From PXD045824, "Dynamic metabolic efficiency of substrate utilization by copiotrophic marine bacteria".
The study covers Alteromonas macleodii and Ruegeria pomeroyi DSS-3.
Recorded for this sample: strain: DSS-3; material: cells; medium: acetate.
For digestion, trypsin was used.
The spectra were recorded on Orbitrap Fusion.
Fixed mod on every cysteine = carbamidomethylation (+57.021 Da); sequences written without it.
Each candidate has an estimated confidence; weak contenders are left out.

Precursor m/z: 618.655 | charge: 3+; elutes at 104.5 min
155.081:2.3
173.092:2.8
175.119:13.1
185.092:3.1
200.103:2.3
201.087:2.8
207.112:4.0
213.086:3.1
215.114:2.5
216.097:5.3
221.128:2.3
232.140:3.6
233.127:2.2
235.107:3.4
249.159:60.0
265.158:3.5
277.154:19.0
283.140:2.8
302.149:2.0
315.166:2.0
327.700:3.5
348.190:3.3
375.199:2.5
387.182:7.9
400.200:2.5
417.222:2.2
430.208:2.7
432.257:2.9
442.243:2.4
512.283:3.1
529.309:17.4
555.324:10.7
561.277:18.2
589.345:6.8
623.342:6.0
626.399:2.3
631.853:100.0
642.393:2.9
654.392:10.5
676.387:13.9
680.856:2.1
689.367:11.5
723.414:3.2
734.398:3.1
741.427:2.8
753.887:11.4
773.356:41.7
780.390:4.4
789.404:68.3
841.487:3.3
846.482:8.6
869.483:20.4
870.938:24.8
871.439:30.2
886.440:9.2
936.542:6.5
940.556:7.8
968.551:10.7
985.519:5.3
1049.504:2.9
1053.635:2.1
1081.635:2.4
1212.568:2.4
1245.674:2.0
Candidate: LYAEDPYRGFLPSIGR
Confidence: 99%
PTMs: none
Molecular formula: C86H128N22O24
Monoisotopic mass: 1852.9472 Da
Share of listed intensity explained: 65%
Source protein: Propionyl-CoA carboxylase alpha chain (pccA, Q5LUF3)
Protein positions: 339-354
Precursor neutral mass: 1852.943 Da
Peak identities: int. AE-CO (173.092); y1 (175.119); int. PS (185.092); int. AE (201.087); int. YA-CO (207.112); int. DP (213.086); y2-NH3 (215.114); y2 (232.140); int. YA (235.107); a2 (249.159); y5++ (265.158); b2 (277.154); b3 (348.190); int. PYR (417.222); y4 (432.257); y5-NH3 (512.283); y5 (529.309); y11-NH3++ (623.342); y11++ (631.853); y6 (642.393); y12-NH3++ (680.856); y12++ (689.367); int. PYRGFL (734.398); y13++ (753.887); y14++ (789.404); y8 (846.482); y15++ (870.938); y15++ 13C (871.439); b10 (1212.568); y11-NH3 (1245.674)
Likely co-fragmented peptide: ARDVLVSQVLPDWAER (3+, m/z 618.66): y3 (375.199); b4 (442.243); b5 (555.324); y4 (561.277); b6 (654.392); b7 (741.427); y6 (773.356); b8 (869.483); y7 (886.440); b9 (968.551); b10 (1081.635)